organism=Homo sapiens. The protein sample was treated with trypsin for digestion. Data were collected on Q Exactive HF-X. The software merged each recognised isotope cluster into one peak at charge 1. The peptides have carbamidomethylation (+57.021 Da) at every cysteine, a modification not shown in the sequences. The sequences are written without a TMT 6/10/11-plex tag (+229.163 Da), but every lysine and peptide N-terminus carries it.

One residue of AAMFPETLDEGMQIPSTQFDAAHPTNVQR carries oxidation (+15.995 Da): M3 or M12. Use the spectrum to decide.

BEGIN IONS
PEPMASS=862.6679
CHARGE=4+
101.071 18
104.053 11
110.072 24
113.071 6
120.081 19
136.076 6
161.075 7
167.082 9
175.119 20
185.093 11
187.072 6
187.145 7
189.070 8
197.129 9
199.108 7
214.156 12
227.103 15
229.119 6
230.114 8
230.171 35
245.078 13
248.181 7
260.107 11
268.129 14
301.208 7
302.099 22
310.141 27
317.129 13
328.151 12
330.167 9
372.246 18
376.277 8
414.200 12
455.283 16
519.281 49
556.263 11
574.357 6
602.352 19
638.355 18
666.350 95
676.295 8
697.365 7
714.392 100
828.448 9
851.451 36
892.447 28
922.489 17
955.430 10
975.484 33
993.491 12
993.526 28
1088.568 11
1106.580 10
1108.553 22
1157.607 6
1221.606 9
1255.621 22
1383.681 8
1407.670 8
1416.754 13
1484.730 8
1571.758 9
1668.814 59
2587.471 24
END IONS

AAM[+15.9949]FPETLDEGMQIPSTQFDAAHPTNVQR, modified at M3. The observation of b3 at 519.281, b4 at 666.350 and b6 at 892.447 is consistent with M3 and inconsistent with M12.

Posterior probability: 0.99
Assigned peaks: 101.071 imm Q, 104.053 imm M, 110.072 imm H, 120.081 imm F, 161.075 GM-28 internal, 167.082 PS-18 internal, 175.119 y1, 185.093 PS internal, 187.072 EG internal, 189.070 GM internal, 199.108 PT internal, 227.103 PE internal, 229.119 LD internal, 230.114 TQ internal, 230.171 whole tag, 245.078 DE internal, 260.107 MQ internal, 301.208 b1, 302.099 DEG internal, 310.141 PET-18 internal, 317.129 GMQ internal, 328.151 PET internal, 330.167 TLD internal, 372.246 b2, 414.200 PSTQ internal, 455.283 b3-64, 519.281 b3, 556.263 PETLD internal, 602.352 b4-64, 638.355 a4, 666.350 b4, 676.295 PSTQFD internal, 697.365 y6-17, 714.392 y6, 828.448 b6-64, 851.451 y7, 892.447 b6, 922.489 y8, 975.484 b7-18, 993.491 b7, 993.526 y9, 1088.568 b8-18, 1106.580 b8, 1108.553 y10, 1157.607 b9-64, 1221.606 b9, 1255.621 y11, 1383.681 y12, 1407.670 b11, 1484.730 y13, 1571.758 y14, 1668.814 y15